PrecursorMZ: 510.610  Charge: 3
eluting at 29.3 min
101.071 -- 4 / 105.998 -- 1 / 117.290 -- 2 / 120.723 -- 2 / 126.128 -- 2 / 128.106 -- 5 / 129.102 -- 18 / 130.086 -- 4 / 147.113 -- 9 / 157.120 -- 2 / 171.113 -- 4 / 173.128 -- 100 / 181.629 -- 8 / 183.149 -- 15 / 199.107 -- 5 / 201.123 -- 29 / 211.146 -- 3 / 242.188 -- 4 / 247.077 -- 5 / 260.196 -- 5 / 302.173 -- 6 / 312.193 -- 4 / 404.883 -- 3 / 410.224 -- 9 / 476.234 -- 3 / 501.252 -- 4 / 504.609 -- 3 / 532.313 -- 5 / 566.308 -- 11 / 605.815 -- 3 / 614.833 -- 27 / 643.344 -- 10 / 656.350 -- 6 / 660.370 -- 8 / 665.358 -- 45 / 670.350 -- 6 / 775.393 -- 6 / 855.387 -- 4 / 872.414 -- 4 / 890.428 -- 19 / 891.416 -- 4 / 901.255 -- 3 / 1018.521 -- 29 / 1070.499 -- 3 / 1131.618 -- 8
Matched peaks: 147.113 (y1 +K); 260.196 (y2 +I); 532.313 (y5 +GNT); 660.370 (y6 +Q); 775.393 (y7 +D); 890.428 (y8 +D); 1018.521 (y9 +K); 1131.618 (y10 +I); 566.308 (y10++); 614.833 (y11++ +P); 410.224 (y11+++); 665.358 (y12++ +T); 201.123 (b2 +TV); 302.173 (b3 +T); 129.102 (y1-H2O); 130.086 (y1-NH3); 242.188 (y2-H2O); 643.344 (y6-NH3); 872.414 (y8-H2O); 501.252 (y9-NH3++); 656.350 (y12-H2O++); 312.193 (b6-NH3++); 173.128 (a2); 504.609 (precursor-H2O+++); 171.113 (internal TP-CO); 183.149 (internal PI-CO); 199.107 (internal TP); 211.146 (internal PI); 101.071 (Imm-Q)
Candidate peptides:
1. TVTPIKDDQGNTIK	secure, 99%
Modifications: none; Monoisotopic mass: 1528.8097 Da; Explained intensity: 88%; Bond coverage: 10 of 13; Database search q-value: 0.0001; Neutral mass: 1528.808 Da; Residues whose order the peaks leave open: T1-V2, G10-T12

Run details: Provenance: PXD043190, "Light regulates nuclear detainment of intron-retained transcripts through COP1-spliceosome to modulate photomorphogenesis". Organism of origin: Arabidopsis thaliana. Experimental condition: genotype: DCS1 overexpression (YFP tag); treatment: immunoprecipitation bait DCS1 (YFP tag). Digestion: trypsin. Instrument: Orbitrap Fusion; fragmentation: HCD.